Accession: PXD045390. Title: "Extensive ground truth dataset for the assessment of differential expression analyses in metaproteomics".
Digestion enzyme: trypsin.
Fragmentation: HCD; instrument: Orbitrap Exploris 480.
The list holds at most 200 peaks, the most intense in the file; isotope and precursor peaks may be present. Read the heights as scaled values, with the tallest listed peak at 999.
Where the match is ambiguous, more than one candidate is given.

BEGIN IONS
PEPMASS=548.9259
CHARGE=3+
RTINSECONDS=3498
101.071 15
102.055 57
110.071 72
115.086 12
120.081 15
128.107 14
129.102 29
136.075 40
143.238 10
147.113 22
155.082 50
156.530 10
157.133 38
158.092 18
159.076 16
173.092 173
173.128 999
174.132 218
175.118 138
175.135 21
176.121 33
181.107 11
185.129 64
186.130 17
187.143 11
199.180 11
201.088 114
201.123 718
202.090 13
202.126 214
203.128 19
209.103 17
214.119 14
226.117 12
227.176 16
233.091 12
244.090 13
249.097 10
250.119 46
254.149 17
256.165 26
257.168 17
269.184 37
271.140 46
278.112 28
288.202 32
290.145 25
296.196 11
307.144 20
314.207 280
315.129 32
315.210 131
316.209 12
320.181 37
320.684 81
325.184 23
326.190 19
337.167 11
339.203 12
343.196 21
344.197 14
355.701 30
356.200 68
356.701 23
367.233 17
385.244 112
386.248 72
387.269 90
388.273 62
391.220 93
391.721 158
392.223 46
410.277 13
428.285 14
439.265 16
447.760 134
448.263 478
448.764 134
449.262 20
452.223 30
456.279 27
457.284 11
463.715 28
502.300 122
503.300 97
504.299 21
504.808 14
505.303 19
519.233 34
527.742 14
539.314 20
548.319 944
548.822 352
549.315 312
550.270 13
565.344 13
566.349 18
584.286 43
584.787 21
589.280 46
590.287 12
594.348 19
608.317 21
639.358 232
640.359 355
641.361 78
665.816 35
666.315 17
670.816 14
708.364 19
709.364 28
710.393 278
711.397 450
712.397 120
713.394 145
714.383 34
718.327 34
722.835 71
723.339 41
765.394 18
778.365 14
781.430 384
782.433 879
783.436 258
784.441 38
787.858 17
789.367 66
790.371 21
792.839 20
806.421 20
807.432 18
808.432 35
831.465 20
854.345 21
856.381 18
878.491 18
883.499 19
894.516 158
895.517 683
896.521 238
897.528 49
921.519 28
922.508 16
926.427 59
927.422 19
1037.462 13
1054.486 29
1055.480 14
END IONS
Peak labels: 175.12 y1 +R, 452.22 y3 +YN, 589.28 y4 +H, 718.33 y5 +E, 789.37 y6 +A, 926.43 y7 +H, 463.72 y7++, 1054.49 y8 +Q, 527.74 y8++, 584.29 y9++ +L, 665.82 y10++ +Y, 722.84 y11++ +N, 201.09 b2 +AE, 315.13 b3 +N, 856.38 b7, 158.09 y1-NH3, 1037.46 y8-NH3, 519.23 y8-NH3++, 778.37 y12-H2O++, 173.09 a2, 101.07 Q immonium, 102.06 E immonium, 110.07 H immonium, 136.08 Y immonium, 176.12 y1 isotope, 202.09 b2 isotope, 584.79 y9++ isotope, 590.29 y4 isotope, 666.32 y10++ isotope, 723.34 y11++ isotope, 790.37 y6 isotope, 927.42 y7 isotope
ID: AENYLQHAEHYNR 90%
Mods: none | Error: +7.2 ppm | Matched intensity: 10% | Precursor neutral mass: 1643.756 Da